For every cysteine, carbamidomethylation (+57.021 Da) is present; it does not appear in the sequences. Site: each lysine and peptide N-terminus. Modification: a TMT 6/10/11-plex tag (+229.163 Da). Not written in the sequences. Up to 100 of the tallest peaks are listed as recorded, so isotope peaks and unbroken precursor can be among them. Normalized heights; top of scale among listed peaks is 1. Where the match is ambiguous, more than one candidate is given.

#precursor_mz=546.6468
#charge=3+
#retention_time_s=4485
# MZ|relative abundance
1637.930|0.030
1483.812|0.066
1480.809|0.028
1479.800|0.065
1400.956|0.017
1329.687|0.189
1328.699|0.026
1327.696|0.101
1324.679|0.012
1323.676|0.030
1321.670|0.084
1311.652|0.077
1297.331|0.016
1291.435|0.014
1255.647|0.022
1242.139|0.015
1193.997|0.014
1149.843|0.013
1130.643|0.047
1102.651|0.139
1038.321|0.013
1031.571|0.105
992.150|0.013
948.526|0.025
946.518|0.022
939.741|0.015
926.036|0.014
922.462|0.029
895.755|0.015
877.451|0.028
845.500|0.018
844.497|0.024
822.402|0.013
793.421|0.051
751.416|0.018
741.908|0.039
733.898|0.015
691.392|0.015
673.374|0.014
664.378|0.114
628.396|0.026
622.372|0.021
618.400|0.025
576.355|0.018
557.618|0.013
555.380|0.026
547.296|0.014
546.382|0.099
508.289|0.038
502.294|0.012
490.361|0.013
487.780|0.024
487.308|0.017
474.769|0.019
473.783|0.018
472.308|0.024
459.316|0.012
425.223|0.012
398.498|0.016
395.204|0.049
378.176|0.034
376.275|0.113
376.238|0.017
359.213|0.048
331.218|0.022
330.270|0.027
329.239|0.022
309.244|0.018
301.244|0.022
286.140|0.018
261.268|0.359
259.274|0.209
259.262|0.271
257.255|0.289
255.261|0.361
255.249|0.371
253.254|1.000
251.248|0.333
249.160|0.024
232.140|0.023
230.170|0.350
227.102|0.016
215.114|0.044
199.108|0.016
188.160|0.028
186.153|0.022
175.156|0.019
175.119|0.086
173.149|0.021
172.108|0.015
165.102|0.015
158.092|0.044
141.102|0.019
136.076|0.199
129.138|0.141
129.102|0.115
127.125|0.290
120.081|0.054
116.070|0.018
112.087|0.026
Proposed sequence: EKEEGVLYGR
Probability correct: 0.90
Matched intensity: 27% | Protein match: DNA replication licensing factor MCM2 (MGAL_10B053818, A0A8B6EC17) | Protein positions: 109-118 | Measured neutral mass: 1636.919 Da | Stretches of unproven order: none
Peak identities: immonium R-NH3 112.087 | reporter 127.125 | reporter 129.138 | immonium Y 136.076 | y1-NH3 158.092 | y1 175.119 | y2-NH3 215.114 | tag ion 230.170 | y2 232.140 | a1 331.218 | b1 359.213 | y3-NH3 378.176 | y3 395.204 | b4 2+ 487.780 | y4 508.289 | b7 2+ 622.372 | y6 664.378 | y7 793.421 | y8 922.462 | b5 1031.571 | a6 1102.651 | b6 1130.643 | parent 1637.930

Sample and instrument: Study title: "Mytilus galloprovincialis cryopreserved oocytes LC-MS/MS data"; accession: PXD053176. The sample was sourced from Mytilus galloprovincialis. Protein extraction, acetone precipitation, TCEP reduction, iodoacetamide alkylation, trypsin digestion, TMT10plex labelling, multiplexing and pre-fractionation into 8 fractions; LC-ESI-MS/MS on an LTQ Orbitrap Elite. Sample conditions: material: oocytes; multiplexed conditions: seawater control, DMSO 1.5 M, ethylene glycol 1.5 M, each cryoprotectant with flash freezing or monitored slow freezing; fraction: 3. The protease used was trypsin. Instrument | LTQ Orbitrap Elite.